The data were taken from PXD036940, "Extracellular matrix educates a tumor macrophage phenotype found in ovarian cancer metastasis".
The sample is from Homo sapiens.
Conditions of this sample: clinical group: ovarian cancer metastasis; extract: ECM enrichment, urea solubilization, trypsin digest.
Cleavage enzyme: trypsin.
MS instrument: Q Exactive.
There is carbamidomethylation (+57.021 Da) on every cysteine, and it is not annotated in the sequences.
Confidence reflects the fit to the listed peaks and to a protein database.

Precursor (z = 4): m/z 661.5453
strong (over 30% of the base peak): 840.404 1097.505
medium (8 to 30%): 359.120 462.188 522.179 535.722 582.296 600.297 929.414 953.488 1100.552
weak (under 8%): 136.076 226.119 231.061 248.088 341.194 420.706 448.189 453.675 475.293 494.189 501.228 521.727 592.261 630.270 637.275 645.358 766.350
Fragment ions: 341.194 (y3), 501.228 (y4), 630.270 (y5), 840.404 (y7), 420.706 (y7^2+), 953.488 (y8), 1100.552 (y9), 231.061 (b2), 359.120 (b3), 522.179 (b4), 494.189 (a4), 226.119 (int PQ), 637.275 (int PLQ[+0.9840]CH), 136.076 (imm. Y)
Top candidate: DDQYVPQCDDLGHFIPLQ[+0.9840]CHGK (90%)
Modifications: deamidation on Q18; Calculated mass: 2642.1530 Da; Backbone bonds with an ion: 9 of 21; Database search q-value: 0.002; Protein: Nidogen-2 (NID2, Q14112); Neutral mass: 2642.152 Da